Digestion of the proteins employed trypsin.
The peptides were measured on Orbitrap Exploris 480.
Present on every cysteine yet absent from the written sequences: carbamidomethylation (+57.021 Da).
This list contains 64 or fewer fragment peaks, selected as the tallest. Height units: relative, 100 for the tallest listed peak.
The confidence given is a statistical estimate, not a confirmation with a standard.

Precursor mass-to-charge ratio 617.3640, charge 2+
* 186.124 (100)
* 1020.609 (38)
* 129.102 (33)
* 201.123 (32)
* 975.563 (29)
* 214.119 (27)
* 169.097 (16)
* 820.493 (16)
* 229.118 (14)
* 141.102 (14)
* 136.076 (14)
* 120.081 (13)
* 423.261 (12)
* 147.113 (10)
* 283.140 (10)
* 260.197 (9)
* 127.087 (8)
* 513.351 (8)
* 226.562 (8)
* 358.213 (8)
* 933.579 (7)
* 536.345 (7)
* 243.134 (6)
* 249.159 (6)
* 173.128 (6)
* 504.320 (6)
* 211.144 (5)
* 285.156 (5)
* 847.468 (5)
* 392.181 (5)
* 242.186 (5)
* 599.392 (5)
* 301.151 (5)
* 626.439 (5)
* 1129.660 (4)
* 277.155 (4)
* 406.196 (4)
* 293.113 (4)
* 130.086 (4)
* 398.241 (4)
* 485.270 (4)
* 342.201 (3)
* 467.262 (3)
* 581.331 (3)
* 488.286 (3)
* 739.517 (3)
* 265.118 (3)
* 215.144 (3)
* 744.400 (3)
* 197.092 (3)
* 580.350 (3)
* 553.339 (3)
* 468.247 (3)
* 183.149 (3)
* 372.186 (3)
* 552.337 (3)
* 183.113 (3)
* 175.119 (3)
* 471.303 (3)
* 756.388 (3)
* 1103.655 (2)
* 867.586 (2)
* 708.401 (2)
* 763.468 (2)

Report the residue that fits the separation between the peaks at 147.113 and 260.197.
Measured gap 113.084 versus residue mass 113.084: a match to leucine or isoleucine (L/I).

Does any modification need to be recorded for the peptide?
Nope.

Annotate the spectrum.
m/z 147.113: y1 +K
m/z 260.197: y2 +L
m/z 423.261: y3 +Y
m/z 536.345: y4 +L
m/z 763.468: y6 +NL
m/z 820.493: y7 +G
m/z 933.579: y8 +L
m/z 1020.609: y9 +S
m/z 214.119: b2 +NV
m/z 301.151: b3 +S
m/z 129.102: y1-H2O
m/z 130.086: y1-NH3
m/z 242.186: y2-H2O
m/z 197.092: b2-NH3
m/z 283.140: b3-H2O
m/z 186.124: a2
m/z 173.128: internal SL-CO
m/z 183.113: internal SL-H2O
m/z 201.123: internal SL
m/z 249.159: internal LY-CO
m/z 277.155: internal LY
m/z 285.156: internal LGN
m/z 372.186: internal SLGN
m/z 398.241: internal LGNL
m/z 136.076: Imm-Y

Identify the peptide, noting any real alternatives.
  NVSLGNLLYLK: 99%

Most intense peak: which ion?
The ion a2 gives the peak at m/z 186.124; it corresponds to the first 2 residues (NV), charge 1+, minus CO.

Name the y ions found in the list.
y1, y2, y3, y4, y6, y7, y8 and y9.

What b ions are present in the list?
b2 and b3.